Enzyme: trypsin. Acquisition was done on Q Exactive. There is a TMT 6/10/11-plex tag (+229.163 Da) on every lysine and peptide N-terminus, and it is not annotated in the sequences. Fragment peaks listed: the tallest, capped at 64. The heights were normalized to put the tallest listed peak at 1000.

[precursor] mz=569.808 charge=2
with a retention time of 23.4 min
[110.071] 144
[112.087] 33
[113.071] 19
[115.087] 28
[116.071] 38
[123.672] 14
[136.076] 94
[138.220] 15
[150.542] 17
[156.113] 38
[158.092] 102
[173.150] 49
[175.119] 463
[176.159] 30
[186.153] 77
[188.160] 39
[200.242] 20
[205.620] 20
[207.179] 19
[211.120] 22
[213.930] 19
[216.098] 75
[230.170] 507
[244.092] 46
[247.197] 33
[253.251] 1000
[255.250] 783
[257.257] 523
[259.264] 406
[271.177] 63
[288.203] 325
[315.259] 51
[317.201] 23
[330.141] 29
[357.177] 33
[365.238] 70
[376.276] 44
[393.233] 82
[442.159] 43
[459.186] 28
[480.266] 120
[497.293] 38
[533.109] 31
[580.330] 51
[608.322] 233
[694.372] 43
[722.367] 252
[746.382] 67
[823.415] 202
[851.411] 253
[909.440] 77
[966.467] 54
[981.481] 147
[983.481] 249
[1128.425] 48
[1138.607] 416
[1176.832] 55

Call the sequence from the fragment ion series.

For the precursor at m/z 569.808 in charge state 2+, the neutral mass is 1137.601 Da.

Series: y; read from: C-terminus; start: water plus a proton (19.018):
y1 175.119: +156.101 = R
y2 288.203: +113.084 = L/I
y(n) 746.382: +458.179 = an open gap
Remainder from the last y ion to MH+: 392.23 = Y with the terminal +229.16

b series from the N-terminal end, starting value H+ (1.007):
b1 393.233: +392.226 = Y with the terminal +229.16
b2 480.266: +87.033 = S
b3 608.322: +128.056 = Q
b4 722.367: +114.045 = N
b5 851.411: +129.044 = E
Mass difference, last b ion to MH+ minus H2O: 269.19 = maybe L/I + R; order not shown

Answer: the peptide is YSQNEIR, with calculated mass 1137.598 Da. The ladders do not distinguish L from I.

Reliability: 0.98
Peaks accounted for:
230.170	intact tag
175.119	y1
1138.607	precursor
288.203	y2
851.411	b5
722.367	b4
608.322	b3
823.415	a5
480.266	b2
158.092	y1-NH3
136.076	imm(Y)
393.233	b1
365.238	a1
746.382	y6
271.177	y2-NH3
580.330	a3
694.372	a4
112.087	imm(R-NH3)
357.177	internal NEI
330.141	internal SQN
459.186	internal SQNE